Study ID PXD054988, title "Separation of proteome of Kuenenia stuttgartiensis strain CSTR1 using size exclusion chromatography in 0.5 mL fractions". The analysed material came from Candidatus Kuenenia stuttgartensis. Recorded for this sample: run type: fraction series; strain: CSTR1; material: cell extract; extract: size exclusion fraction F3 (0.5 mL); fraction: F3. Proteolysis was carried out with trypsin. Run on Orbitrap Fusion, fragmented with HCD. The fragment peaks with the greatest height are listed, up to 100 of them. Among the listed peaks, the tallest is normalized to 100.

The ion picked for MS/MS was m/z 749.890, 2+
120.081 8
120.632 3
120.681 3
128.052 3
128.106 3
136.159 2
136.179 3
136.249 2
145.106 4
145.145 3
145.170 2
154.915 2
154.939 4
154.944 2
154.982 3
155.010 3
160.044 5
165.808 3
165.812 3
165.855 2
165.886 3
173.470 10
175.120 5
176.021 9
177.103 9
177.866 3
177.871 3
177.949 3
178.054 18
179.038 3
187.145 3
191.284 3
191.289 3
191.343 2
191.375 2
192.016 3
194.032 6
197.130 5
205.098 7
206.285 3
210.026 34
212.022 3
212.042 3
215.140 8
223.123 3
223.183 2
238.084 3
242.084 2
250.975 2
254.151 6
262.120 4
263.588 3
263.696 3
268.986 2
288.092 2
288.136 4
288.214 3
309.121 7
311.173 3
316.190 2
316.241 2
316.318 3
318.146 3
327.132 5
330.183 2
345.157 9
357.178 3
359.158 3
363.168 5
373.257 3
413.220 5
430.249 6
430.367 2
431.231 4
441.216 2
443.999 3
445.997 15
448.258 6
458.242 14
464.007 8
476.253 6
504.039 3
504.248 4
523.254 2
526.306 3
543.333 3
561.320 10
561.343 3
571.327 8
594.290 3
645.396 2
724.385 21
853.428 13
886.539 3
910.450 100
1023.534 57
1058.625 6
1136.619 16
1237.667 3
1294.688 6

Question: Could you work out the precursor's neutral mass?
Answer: 1497.765 Da [(m/z − 1.00728) × 2].

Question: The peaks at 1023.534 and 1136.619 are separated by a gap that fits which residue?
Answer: Gap 113.085: leucine or isoleucine (L/I), residue mass 113.084.

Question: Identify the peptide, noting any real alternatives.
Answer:
1. GFGTLLGEYGMVVR | 0.99

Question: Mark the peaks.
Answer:
mz,ion
120.08,F immonium
175.12,y1
177.10,a2
187.15,internal-TL-CO
197.13,internal-TL-H2O
205.10,b2
215.14,internal-TL
262.12,b3
345.16,b4-H2O
363.17,b4
373.26,y3
448.26,a5
458.24,b5-H2O
476.25,b5
561.32,y5
571.33,b6-H2O
724.39,y6
853.43,y7
910.45,y8
1023.53,y9
1136.62,y10
1237.67,y11
1294.69,y12

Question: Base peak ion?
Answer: m/z 910.450 = y8; the last 8 residues (GEYGMVVR), charge 1+.

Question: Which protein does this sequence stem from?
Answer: Uncharacterized protein (kuste3558, Q1Q2S9, Kuenenia stuttgartiensis), residues 337 to 350; number of other genes with the same peptide: 2.